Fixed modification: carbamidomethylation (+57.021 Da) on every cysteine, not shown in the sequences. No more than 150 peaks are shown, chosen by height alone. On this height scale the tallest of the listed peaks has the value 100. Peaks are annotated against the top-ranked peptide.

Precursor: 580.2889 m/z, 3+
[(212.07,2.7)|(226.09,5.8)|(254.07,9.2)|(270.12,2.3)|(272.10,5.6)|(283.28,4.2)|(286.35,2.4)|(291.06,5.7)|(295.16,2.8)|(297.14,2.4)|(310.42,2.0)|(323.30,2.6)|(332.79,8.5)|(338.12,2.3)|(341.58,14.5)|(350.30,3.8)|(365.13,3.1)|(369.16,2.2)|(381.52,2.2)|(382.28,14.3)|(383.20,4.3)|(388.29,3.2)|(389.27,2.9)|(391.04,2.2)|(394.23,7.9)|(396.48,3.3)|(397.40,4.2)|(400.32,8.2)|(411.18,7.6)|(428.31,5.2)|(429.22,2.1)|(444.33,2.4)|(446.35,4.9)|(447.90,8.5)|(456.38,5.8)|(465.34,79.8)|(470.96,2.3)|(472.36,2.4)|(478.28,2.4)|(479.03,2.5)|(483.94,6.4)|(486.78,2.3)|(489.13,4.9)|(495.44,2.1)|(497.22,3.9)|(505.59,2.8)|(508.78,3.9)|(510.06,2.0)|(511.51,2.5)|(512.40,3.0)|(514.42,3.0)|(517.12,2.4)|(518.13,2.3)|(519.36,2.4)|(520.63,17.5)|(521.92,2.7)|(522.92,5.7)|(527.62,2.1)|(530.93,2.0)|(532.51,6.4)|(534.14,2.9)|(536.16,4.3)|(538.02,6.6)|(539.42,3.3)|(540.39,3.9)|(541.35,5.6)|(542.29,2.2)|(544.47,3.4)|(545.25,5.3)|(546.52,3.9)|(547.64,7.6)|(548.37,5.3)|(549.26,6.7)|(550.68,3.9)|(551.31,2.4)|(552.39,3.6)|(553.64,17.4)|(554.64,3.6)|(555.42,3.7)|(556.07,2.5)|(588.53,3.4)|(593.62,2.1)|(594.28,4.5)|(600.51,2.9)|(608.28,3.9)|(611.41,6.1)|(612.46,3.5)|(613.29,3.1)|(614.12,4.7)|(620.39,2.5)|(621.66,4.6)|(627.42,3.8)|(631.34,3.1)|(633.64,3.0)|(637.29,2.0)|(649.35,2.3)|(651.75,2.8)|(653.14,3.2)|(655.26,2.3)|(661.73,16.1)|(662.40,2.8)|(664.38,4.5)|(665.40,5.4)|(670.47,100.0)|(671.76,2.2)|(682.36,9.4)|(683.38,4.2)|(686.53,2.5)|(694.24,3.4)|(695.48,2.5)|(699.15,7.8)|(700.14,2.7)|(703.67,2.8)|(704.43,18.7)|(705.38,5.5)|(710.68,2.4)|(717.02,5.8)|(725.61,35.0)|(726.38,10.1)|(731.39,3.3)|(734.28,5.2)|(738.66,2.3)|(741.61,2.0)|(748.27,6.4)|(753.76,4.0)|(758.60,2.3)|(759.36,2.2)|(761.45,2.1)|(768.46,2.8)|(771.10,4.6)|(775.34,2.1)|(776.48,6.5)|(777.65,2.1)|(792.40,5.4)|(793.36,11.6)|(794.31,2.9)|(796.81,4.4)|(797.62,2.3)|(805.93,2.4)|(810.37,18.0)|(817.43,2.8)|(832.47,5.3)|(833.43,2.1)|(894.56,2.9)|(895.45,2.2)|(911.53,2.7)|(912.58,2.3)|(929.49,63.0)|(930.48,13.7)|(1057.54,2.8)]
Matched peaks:
428.31 → y4
541.35 → y5
704.43 → y6
832.47 → y7
929.49 → y8
465.34 → y8(2+)
1057.54 → y9
670.47 → y12(2+)
400.32 → b3
611.41 → b5
682.36 → b6
341.58 → b6(2+)
810.37 → b7
254.07 → b2-18
382.28 → b3-18
332.79 → b6-18(2+)
793.36 → b7-17
429.22 → y4 M+1
542.29 → y5 M+1
683.38 → b6 M+1
705.38 → y6 M+1
794.31 → b7-17 M+1
833.43 → y7 M+1
930.48 → y8 M+1
Likeliest peptide: (fo)-DKQPNAQPQYLHGSK [80%]; alternatively DK(fo)QPNAQPQYLHGSK [5%]
Measured neutral mass: 1737.845 Da

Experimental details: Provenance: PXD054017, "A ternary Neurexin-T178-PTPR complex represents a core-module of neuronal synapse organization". Organisms in this study: Mus musculus and Rattus norvegicus. Sample details: material: brain membrane fraction; treatment: affinity purification with anti-RTN4R; method: Orbitrap Elite, CID top10. The digestion used trypsin. Fragment tolerance: 0.5 m/z.